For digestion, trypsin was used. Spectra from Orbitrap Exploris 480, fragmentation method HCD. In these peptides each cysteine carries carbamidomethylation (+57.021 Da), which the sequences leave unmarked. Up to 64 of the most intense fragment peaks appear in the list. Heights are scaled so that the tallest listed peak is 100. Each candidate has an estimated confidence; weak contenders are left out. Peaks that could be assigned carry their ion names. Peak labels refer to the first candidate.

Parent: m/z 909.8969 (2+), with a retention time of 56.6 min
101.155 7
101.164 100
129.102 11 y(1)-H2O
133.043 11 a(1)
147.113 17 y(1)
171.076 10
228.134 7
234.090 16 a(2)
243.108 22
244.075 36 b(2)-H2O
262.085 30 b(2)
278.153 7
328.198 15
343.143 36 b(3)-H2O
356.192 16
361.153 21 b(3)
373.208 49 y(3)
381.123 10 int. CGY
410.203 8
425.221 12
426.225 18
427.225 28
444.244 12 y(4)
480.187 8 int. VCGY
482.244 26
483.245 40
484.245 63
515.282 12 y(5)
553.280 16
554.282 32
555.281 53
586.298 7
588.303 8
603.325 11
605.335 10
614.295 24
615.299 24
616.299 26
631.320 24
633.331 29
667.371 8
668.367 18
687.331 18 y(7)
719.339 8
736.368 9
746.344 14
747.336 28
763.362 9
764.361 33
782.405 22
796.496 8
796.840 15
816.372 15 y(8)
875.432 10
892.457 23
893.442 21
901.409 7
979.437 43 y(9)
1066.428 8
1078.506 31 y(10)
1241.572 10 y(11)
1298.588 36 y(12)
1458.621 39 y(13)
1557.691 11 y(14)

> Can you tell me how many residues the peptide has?
Residues: 16.

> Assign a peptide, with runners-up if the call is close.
{"CTVCGYVYEGDAAPEK": "highly likely, 90%"}

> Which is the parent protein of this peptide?
Rubrerythrin (BT_0216, Q8AB94, Bacteroides thetaiotaomicron), residues 6 to 21; number of other genes with the same peptide: 1.

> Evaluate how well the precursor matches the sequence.
The theoretical value, m/z 909.8873, yields a relative error of +10.6 ppm.

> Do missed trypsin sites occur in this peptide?
None present.